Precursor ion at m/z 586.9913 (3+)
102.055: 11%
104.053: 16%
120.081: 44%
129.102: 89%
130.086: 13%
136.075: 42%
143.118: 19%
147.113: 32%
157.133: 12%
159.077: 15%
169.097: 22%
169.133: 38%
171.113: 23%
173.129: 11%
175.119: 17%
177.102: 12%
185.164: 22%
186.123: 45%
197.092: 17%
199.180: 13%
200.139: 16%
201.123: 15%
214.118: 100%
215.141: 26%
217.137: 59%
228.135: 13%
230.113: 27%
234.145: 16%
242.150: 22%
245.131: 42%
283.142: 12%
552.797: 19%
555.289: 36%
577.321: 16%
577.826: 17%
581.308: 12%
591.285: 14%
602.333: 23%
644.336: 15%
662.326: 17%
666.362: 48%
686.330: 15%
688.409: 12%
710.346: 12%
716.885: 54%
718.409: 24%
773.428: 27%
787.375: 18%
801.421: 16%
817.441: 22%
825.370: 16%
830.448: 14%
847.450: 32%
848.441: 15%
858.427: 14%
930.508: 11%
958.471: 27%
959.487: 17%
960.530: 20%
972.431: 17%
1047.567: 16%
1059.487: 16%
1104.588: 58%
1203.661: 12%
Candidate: VNLTGAVGSIEGDKLASK (0.99)
Modifications: none | Theoretical neutral mass: 1757.9523 Da | Mass error: -0.1 ppm | Backbone bonds with an ion: 12 of 17 | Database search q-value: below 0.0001 | Measured neutral mass: 1757.952 Da
What each peak is:
| m/z | ion |
|---|---|
| 102.055 | immonium E |
| 129.102 | y1-H2O+ |
| 130.086 | y1-NH3+ |
| 147.113 | y1+ |
| 186.123 | a2+ |
| 197.092 | b2-NH3+ |
| 201.123 | y4-NH3++ |
| 214.118 | b2+ |
| 228.135 | GAV internal |
| 230.113 | TGA internal |
| 234.145 | y2+ |
| 552.797 | y11++ |
| 602.333 | y12++ |
| 666.362 | y14++ |
| 716.885 | y15++ |
| 718.409 | y7+ |
| 773.428 | y16++ |
| 830.448 | y17++ |
| 847.450 | y8+ |
| 960.530 | y9+ |
| 1047.567 | y10+ |
| 1104.588 | y11+ |
| 1203.661 | y12+ |
Probable co-eluting peptide: LMLLSAASNATMPSHSK [z=3] - b2+ 245.131, y5+ 555.289, y6+ 686.330, y7+ 787.375, y10+ 1059.487

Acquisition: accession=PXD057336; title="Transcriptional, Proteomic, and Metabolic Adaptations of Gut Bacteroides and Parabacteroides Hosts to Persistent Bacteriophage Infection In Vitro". Enzyme: trypsin. The peptide ions were fragmented by HCD; the mass spectrometer was Orbitrap Exploris 480.